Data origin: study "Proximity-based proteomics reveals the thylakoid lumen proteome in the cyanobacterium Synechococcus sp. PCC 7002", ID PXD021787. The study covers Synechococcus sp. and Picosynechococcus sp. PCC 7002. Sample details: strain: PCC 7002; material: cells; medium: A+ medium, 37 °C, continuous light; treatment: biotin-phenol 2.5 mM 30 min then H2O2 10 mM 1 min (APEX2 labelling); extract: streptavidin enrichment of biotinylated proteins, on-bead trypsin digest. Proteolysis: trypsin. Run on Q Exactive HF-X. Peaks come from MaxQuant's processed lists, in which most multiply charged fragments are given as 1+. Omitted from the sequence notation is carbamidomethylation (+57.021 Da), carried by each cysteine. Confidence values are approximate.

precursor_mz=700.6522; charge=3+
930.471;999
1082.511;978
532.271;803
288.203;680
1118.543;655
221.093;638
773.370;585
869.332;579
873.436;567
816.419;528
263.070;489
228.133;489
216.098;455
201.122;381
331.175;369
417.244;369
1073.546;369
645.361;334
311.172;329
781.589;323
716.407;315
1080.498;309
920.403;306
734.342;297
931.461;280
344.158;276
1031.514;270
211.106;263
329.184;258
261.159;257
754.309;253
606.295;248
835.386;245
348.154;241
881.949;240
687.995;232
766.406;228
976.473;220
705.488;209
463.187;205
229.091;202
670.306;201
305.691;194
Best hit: YGADTVM(+15.99)DLSTGGGNLDEIR (confidence 90%)
Mods: oxidation on M7
Precursor mass error: -6.2 ppm
Explained intensity: 53%
Protein: Phosphomethylpyrimidine synthase (thiC, B1XIG4)
Residues: 103-122
Stretches of unproven order: Y1-G2, A3-M7, G14-N15, I19-R20
Explained peaks: TV internal 201.122 | TGG internal 216.098 | b2 221.093 | NL internal 228.133 | GGN internal 229.091 | M(+15.99)D internal 263.070 | y2 288.203 | y3 417.244 | DTVM(+15.99) internal 463.187 | y4 532.271 | y5 645.361 | b7 754.309 | y7 816.419 | b8 869.332 | y8 873.436 | y9 930.471 | y10 1031.514 | y11 1118.543